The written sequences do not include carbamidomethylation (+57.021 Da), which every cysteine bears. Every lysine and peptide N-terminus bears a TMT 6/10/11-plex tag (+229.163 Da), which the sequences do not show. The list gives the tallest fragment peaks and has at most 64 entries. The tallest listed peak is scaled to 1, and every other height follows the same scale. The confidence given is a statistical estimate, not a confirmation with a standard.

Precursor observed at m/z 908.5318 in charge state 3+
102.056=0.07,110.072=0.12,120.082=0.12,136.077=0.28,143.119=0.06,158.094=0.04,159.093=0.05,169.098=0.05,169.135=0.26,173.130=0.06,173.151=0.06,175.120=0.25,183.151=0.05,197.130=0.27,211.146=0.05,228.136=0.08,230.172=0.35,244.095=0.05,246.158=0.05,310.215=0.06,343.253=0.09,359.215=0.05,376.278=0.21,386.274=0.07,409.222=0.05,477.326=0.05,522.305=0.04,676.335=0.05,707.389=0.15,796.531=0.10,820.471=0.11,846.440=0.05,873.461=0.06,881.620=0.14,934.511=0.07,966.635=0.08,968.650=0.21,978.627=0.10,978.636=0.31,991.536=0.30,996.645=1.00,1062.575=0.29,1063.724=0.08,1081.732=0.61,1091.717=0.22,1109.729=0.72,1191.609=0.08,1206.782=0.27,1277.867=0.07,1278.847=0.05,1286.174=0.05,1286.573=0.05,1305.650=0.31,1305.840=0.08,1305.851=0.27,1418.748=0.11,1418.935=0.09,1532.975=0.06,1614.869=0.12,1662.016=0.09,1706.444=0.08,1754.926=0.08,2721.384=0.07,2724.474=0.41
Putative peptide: RPLISISIPVLNEAGNINALYAR (almost certain)
Molecular formula: C120[13C]4H208N33[15N]O34; Calculated monoisotopic mass: 2722.5697 Da; Explained intensity: 73%; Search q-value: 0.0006
Annotation: Imm-E 102.056 | Imm-Y 136.077 | y1-NH3 158.094 | int. PV-CO 169.135 | y1 175.120 | int. PL-CO 183.151 | int. PV 197.130 | int. PL 211.146 | int. LN 228.136 | intact tag 230.172 | int. NE 244.095 | y2 246.158 | int. IPV 310.215 | b1 386.274 | y3 409.222 | y4 522.305 | y6 707.389 | b5 796.531 | y7 820.471 | y8 934.511 | a7 968.650 | b7-H2O 978.627 | y9 991.536 | b7 996.645 | y10 1062.575 | a8 1081.732 | b8-H2O 1091.717 | b8 1109.729 | y11 1191.609 | b9 1206.782 | y12 1305.650 | b10 1305.851 | y13 1418.748 | b11 1418.935 | b12 1532.975 | y15 1614.869 | b13 1662.016

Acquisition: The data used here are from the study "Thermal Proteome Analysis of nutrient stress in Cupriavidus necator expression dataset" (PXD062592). In terms of species, the sample is from Cupriavidus necator H16. Experimental condition: strain: H16; material: cells. Enzymatic digestion was performed using trypsin. Spectra were acquired on Q Exactive. Multiply charged fragments may be listed at their singly charged m/z, since the data were charge-deconvoluted.